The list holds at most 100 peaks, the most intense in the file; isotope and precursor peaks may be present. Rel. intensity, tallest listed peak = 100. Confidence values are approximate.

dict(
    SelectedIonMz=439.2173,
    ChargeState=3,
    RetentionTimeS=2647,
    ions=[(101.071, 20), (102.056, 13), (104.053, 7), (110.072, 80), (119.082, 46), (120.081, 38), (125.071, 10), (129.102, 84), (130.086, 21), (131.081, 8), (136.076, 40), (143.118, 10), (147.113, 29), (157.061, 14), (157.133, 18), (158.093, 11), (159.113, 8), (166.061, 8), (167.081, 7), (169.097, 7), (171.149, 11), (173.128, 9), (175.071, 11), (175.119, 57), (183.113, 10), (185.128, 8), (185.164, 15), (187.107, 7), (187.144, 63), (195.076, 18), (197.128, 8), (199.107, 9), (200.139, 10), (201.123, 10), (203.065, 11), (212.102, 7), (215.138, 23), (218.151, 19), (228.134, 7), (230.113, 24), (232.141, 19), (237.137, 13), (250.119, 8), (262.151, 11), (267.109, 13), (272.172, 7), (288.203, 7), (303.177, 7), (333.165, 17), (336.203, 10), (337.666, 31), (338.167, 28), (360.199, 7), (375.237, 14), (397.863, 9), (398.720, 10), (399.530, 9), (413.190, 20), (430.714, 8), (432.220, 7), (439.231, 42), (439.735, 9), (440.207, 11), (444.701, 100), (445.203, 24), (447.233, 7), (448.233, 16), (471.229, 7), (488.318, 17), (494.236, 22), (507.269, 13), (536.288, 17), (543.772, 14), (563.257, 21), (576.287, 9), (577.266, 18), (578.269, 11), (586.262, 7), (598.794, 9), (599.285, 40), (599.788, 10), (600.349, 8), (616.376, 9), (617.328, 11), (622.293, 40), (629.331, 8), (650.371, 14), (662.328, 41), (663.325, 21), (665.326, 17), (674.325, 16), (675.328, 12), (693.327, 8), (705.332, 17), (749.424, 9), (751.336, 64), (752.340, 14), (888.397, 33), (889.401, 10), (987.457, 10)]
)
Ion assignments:
ion	m/z
y7++	444.701
imm H	110.072
y6	751.336
y1	175.119
y5	622.293
y10-NH3++	599.285
imm F	120.081
y7	888.397
b2	230.113
y7++ 13C	445.203
y8++	494.236
imm Q	101.071
y2	232.141
y6 13C	752.340
y9++	543.772
y4	507.269
imm E	102.056
y1-NH3	158.093
y10-NH3++ 13C	599.788
y7 13C	889.401
int. VVH	336.203
y8	987.457
y10-H2O++	598.794
b2-H2O	212.102
y3	360.199
Candidates, best first:
1) TQVVHES[Formyl]FQGR, probability 90%
Mods: formylation on S7; Formula: C56H86N18O19; Theoretical neutral mass: 1314.6317 Da; Share of listed intensity explained: 37%; Bond coverage: 9 of 10; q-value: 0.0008; Protein's organism: Mus musculus

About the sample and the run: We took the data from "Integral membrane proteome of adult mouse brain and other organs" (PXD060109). Derived from Mus musculus. Label-free quantitative proteomics of integral membrane fractions from brain and other organs of adult wild-type mice, used to compare the abundance of calcium transport systems (PMCA, NCX, SERCA) across tissues. There is one run per tissue. Experimental condition: genotype: wild type; material: forebrain; extract: integral membrane fraction (carbonate-extracted); time: adult. Enzymatic digestion was performed using trypsin.